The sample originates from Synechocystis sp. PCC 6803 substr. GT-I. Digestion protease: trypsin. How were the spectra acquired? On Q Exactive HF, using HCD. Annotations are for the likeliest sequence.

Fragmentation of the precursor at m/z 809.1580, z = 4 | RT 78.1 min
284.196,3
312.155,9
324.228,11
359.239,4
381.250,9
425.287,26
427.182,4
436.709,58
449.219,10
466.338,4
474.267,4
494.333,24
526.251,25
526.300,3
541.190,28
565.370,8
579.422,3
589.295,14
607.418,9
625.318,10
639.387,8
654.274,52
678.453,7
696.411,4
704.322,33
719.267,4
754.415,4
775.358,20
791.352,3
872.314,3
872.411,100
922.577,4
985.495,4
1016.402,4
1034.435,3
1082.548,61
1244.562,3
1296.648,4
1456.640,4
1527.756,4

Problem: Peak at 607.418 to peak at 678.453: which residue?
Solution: The observed gap, 71.035, agrees with the residue mass of alanine (A), 71.037.

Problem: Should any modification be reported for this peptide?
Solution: Yes. Modification list: carbamidomethylation on C13 and deamidation on N25.

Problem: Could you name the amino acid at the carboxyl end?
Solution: Residue: arginine (R).

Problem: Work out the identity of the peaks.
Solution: 359.239 y3; 474.267 y4; 589.295 y5; 704.322 y6; 775.358 y7; 872.411 y8; 436.709 y8²⁺; 985.495 y9; 1082.548 y10; 1296.648 y12; 284.196 b3; 381.250 b4; 494.333 b5; 607.418 b6; 678.453 b7; 922.577 b9; 1527.756 b14; 466.338 a5; 579.422 a6; 312.155 internal PDV; 324.228 internal IPI; 427.182 internal DPDV; 526.251 internal PDVVD; 625.318 internal PDVVDV; 639.387 internal PIIAML

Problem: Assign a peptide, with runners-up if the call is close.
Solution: LGIPIIAMLDTNC[Carbamidomethyl]DPDVVDVPIPAN[Deamidated]DDAIR
Est. probability: 99%

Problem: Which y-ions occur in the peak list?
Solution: y3, y4, y5, y6, y7, y8, y9, y10 and y12.

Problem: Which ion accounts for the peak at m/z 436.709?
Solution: m/z 436.709 is due to y8²⁺, that is, the last 8 residues (PANDDAIR), charge 2+.

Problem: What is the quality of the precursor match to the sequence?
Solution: The m/z should be 809.1572 in theory, so the error is +1.0 ppm.

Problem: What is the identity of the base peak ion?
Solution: The m/z 872.411 peak is y8, meaning the last 8 residues (PANDDAIR), charge 1+.